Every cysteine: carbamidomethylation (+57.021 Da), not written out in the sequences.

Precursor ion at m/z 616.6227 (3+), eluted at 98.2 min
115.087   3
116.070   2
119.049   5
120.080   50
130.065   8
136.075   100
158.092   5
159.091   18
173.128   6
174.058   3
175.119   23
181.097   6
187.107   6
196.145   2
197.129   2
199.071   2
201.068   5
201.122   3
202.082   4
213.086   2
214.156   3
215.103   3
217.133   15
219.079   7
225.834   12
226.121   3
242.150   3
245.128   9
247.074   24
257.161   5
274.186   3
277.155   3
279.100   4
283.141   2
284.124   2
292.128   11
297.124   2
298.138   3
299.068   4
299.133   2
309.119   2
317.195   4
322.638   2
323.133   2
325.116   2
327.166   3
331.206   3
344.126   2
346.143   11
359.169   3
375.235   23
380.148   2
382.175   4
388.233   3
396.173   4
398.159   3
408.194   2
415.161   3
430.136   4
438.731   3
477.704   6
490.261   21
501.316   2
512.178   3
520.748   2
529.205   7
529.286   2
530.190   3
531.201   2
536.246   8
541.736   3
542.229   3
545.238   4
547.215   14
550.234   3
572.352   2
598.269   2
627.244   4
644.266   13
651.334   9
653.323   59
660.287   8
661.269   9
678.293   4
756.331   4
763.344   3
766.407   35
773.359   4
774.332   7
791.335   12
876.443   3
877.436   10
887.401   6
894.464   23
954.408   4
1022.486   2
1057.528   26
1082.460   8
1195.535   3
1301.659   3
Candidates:
* MDVSNPFYQLYDTVR | firm
Calculated mass: 1846.8560 Da
Error: -5.3 ppm
From protein: Protein polybromo-1 (PBRM1, Q86U86)
Residues: 380-394
Organism: Homo sapiens
Measured neutral mass: 1846.846 Da
Peptide ends: one end was not made by the enzyme
Order not fixed by the main ion series: M1-D2, S4-N5
Annotated peaks: {"120.08": "imm(F)", "136.08": "imm(Y)", "158.09": "y1-NH3", "173.13": "int TV-CO", "175.12": "y1", "187.11": "int VS", "201.12": "int TV", "202.08": "int SN", "214.16": "int QL-CO", "215.10": "int DV", "217.13": "int PF-CO", "219.08": "a2", "242.15": "int QL", "245.13": "int PF", "247.07": "b2", "257.16": "y2-NH3", "274.19": "y2", "277.16": "int LY", "292.13": "int YQ", "299.13": "int SNP", "327.17": "y5++", "346.14": "b3", "359.17": "int NPF", "375.24": "y3", "408.19": "int PFY", "415.16": "b4-H2O", "438.73": "y7-H2O++", "490.26": "y4", "520.75": "y8-NH3++", "529.21": "b5-H2O", "530.19": "b5-NH3", "536.25": "int PFYQ", "547.22": "b5", "627.24": "b6-NH3", "644.27": "b6", "651.33": "y10++", "653.32": "y5", "763.34": "a7", "766.41": "y6", "791.34": "b7", "876.44": "y7-H2O", "877.44": "y7-NH3", "894.46": "y7", "954.41": "b8", "1057.53": "y8", "1082.46": "b9", "1195.54": "b10", "1301.66": "y10"}

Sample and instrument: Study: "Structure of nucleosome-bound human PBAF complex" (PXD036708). Taxonomy: Homo sapiens. Recorded for this sample: strain: Expi293F; material: purified recombinant PBAF complex bound to acetylated nucleosome; treatment: DSS cross-linking with ADP-BeF3. Cleaved with trypsin. Fragmentation by HCD; spectra measured on Q Exactive.